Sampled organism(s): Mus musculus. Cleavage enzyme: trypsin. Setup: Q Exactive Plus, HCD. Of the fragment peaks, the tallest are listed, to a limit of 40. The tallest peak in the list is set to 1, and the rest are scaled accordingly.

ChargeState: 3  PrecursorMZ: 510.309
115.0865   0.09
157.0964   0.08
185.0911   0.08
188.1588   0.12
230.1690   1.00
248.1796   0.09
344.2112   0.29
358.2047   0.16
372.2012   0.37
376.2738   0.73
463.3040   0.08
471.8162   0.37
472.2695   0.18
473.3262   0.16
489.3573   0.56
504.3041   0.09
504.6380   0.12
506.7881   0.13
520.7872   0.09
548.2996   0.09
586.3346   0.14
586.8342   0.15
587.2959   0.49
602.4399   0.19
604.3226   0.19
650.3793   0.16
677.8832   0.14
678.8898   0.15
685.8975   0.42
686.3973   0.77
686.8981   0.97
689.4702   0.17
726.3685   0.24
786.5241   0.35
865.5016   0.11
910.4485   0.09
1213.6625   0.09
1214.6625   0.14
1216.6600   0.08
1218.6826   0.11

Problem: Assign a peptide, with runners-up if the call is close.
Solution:
1. (tmt)-NQDRPSLLK(tmt) (99%)

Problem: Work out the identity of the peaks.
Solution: {"230.1690": "intact tag", "376.2738": "y1", "489.3573": "y2", "587.2959": "b3", "372.2012": "b4²⁺", "471.8162": "y6²⁺", "786.5241": "y5", "344.2112": "b1", "726.3685": "b4-NH3", "602.4399": "y3", "472.2695": "b2", "689.4702": "y4", "504.6380": "prec-NH3³⁺", "504.3041": "prec-H2O³⁺", "910.4485": "b6-NH3", "520.7872": "b7²⁺", "463.3040": "y6-NH3²⁺", "185.0911": "internal PS", "157.0964": "internal PS-CO"}

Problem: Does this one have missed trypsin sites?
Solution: It has none.

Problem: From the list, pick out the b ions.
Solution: b1, b2, b3, b4 and b7.

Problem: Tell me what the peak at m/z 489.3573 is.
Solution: The ion observed at m/z 489.3573 is y2. It represents the last 2 residues (LK), charge 1+.

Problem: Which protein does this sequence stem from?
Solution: Ceramide synthase 2 (Cers2, Q924Z4), residues 123 to 131.